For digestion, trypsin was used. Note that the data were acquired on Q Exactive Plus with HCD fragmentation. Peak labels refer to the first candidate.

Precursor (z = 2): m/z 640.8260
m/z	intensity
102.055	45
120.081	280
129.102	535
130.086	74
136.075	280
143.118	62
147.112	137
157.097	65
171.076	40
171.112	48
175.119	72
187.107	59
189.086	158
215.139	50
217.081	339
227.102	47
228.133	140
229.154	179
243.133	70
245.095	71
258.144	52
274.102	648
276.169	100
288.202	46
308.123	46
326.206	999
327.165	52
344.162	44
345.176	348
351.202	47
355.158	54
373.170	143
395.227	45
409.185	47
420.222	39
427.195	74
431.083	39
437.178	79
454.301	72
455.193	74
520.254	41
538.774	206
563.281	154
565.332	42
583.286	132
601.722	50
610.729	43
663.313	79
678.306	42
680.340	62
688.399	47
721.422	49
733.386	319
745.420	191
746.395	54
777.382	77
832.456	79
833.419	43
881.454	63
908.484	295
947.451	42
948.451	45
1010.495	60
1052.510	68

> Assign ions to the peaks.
{"229.154": "y2 +PL", "326.206": "y3 +P", "454.301": "y4 +K", "688.399": "y6 +SF", "745.420": "y7 +G", "908.484": "y8 +Y", "217.081": "b2 +SE", "274.102": "b3 +G", "373.170": "b4 +V", "1052.510": "b10", "355.158": "b4-H2O", "189.086": "a2", "345.176": "a4", "129.102": "internal-GV-CO", "157.097": "internal-GV", "276.169": "internal-FK", "308.123": "internal-YGS", "420.222": "internal-GSFK", "455.193": "internal-YGSF", "102.055": "imm. E", "120.081": "imm. F", "136.075": "imm. Y"}

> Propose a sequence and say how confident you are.
SEGVYGSFKPPL
Certainty: probable, 90%

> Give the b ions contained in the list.
b2, b3, b4 and b10.

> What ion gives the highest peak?
The annotation at m/z 326.206 is y3, which stands for the last 3 residues (PPL), charge 1+.

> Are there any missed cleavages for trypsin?
None were missed.